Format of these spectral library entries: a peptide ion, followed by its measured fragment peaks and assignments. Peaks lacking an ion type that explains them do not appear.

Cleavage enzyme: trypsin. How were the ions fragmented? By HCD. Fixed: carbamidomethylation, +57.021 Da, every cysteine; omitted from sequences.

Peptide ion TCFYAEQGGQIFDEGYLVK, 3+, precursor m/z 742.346
186.087	18	internal QG
201.087	4	internal AE
234.091	6	a(2)
235.108	7	internal YA
240.098	6	internal EQ-H2O
243.108	17	internal QGG
245.077	4	internal DE
246.181	16	y(2)
258.108	4	internal EQ
262.085	34	b(2)
263.103	7	internal FD
283.144	9	internal FY-CO
302.098	14	internal DEG
311.138	9	internal FY
334.176	6	internal GYL
359.265	12	y(3)
371.167	9	internal QGGQ
409.153	24	b(3)
465.163	6	internal DEGY
485.747	7	y(8) 2+
522.328	7	y(4)
572.219	16	b(4)
579.349	13	y(5)
625.241	5	b(5)-H2O
643.255	18	b(5)
708.393	14	y(6)
727.369	5	y(13) 2+
727.873	5	y(13) 2+ 13C
772.295	18	b(6)
823.419	42	y(7)
900.348	10	b(7)
957.375	5	b(8)
970.487	100	y(8)
1014.400	5	b(9)
1083.569	30	y(9)
1142.457	22	b(10)
1255.542	6	b(11)
1325.672	7	y(12)
Confidence in the match: 99%